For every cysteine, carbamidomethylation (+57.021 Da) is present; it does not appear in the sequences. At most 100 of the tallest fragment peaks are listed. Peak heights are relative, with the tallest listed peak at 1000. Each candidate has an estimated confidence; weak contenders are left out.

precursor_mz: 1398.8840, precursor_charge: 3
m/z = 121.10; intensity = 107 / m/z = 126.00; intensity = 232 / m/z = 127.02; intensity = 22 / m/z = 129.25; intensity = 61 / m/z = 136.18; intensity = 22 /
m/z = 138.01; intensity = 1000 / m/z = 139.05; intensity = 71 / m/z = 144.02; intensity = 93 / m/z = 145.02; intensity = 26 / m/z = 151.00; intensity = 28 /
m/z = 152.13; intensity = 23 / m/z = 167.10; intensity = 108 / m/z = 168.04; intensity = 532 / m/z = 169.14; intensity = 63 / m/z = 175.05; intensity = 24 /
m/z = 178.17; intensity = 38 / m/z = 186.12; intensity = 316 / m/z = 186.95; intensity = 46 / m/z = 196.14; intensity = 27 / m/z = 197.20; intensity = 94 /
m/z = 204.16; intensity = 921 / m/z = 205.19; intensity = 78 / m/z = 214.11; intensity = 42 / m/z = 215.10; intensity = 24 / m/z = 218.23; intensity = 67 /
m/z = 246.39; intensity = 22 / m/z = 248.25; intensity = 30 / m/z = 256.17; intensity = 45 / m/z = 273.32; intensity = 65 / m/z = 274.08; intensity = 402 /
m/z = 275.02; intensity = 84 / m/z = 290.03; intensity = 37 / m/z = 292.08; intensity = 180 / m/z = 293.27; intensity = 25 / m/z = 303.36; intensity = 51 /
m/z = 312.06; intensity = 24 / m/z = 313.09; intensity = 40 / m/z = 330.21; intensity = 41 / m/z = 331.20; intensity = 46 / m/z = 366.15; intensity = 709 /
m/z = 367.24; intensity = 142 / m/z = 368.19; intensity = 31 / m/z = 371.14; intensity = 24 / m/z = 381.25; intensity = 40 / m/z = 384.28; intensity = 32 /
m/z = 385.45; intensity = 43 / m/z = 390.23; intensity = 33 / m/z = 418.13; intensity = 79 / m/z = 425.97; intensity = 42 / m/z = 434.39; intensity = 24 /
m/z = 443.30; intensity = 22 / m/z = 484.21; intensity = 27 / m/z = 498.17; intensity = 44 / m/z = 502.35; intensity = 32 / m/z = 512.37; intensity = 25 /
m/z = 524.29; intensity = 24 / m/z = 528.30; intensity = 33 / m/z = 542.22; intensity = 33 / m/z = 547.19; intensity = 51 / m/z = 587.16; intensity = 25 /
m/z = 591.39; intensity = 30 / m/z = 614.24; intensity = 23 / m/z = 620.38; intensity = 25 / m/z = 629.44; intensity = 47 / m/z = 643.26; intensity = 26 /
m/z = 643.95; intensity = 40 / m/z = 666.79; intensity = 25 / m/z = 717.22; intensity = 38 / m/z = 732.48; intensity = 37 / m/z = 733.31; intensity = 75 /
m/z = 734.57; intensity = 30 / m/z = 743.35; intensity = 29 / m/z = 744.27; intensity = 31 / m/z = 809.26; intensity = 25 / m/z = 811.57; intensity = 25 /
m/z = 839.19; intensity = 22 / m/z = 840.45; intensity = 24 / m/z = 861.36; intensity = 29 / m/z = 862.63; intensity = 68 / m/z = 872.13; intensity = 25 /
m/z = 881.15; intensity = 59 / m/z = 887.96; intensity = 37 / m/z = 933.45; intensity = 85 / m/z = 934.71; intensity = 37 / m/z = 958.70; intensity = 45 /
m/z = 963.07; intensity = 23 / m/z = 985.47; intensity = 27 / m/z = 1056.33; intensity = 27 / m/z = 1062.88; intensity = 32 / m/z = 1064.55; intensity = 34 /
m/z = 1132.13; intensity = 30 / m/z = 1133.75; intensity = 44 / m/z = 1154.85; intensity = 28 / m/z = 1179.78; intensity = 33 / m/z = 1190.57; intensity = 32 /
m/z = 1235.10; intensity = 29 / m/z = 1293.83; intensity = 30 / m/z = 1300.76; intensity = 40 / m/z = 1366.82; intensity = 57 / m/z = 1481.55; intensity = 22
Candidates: unidentified

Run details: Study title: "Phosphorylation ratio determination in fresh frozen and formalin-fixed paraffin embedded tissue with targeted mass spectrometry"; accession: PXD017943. Sample organism: Homo sapiens. The sample: material: fresh frozen brain tissue; clinical group: normal brain. The mass spectrometer was Orbitrap Fusion Lumos. The fragment scans are low resolution (about ±0.5 m/z).